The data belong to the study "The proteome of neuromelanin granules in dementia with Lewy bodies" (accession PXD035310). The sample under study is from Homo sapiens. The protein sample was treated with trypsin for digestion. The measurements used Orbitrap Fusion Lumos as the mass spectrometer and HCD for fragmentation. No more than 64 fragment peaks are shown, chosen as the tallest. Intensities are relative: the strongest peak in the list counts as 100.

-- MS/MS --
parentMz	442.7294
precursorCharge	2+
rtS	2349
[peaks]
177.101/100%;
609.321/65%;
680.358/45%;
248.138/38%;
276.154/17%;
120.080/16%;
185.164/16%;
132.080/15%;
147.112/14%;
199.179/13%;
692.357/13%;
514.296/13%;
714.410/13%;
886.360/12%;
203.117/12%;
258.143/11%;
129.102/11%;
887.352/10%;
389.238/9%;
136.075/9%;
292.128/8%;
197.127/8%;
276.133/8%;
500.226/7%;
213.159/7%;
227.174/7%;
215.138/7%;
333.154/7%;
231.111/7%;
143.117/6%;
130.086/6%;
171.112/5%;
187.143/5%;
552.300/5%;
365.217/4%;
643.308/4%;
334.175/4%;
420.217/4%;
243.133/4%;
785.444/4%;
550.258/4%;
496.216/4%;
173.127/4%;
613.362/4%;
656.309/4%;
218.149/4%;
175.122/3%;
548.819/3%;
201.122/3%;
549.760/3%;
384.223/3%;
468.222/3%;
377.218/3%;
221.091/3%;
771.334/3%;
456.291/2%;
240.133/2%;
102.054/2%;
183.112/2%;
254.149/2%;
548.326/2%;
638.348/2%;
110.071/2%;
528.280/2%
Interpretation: (+57.02)-FAGYIEK (prob. 0.85)
Modifications: carbamidomethylation on the N-terminus
Formula: C42H61N9O12
Monoisotopic mass: 883.4440 Da
Share of listed intensity explained: 62%
Cleavages seen: 6 of 6
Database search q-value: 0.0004
Organism: Homo sapiens
Observed mass: 883.444 Da
Residues whose order the peaks leave open: none
Peaks accounted for: 147.112 (y1); 276.154 (y2); 389.238 (y3); 552.300 (y4); 609.321 (y5); 680.358 (y6); 276.133 (b2); 333.154 (b3); 496.216 (b4); 129.102 (y1-H2O); 130.086 (y1-NH3); 258.143 (y2-H2O); 177.101 (a1); 248.138 (a2); 468.222 (a4); 215.138 (int. IE-CO); 221.091 (int. GY); 243.133 (int. IE); 292.128 (int. AGY); 334.175 (int. GYI); 102.054 (immonium E); 120.080 (immonium F); 136.075 (immonium Y)